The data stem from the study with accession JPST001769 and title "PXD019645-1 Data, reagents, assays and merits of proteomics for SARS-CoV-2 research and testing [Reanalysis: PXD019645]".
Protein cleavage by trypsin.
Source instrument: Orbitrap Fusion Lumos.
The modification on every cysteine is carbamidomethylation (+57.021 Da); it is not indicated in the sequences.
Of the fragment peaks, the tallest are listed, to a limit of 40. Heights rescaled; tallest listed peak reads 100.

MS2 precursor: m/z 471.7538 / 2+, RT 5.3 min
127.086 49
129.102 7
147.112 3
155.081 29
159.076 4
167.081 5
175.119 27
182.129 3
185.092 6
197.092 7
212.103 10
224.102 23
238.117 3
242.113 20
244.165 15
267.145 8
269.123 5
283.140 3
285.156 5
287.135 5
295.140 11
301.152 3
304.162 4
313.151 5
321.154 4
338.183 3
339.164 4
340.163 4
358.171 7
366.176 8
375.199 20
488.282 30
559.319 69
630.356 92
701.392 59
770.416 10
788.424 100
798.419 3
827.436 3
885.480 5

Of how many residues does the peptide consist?
10 residues.

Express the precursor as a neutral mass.
Neutral mass: 941.493 Da; formula: (m/z − 1.00728) × 2.

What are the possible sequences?
GPSAAALAER (99%)

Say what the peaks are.
127.086 → a2
155.081 → b2
159.076 → int. SA
167.081 → int. PS-H2O
175.119 → y1
185.092 → int. PS
224.102 → b3-H2O
242.113 → b3
285.156 → a4
287.135 → y2-NH3
295.140 → b4-H2O
301.152 → int. SAAA
304.162 → y2
313.151 → b4
358.171 → y3-NH3
366.176 → b5-H2O
375.199 → y3
488.282 → y4
559.319 → y5
630.356 → y6
701.392 → y7
770.416 → y8-H2O
788.424 → y8
885.480 → y9

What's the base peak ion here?
The ion y8 gives the peak at m/z 788.424; it corresponds to the last 8 residues (SAAALAER), charge 1+.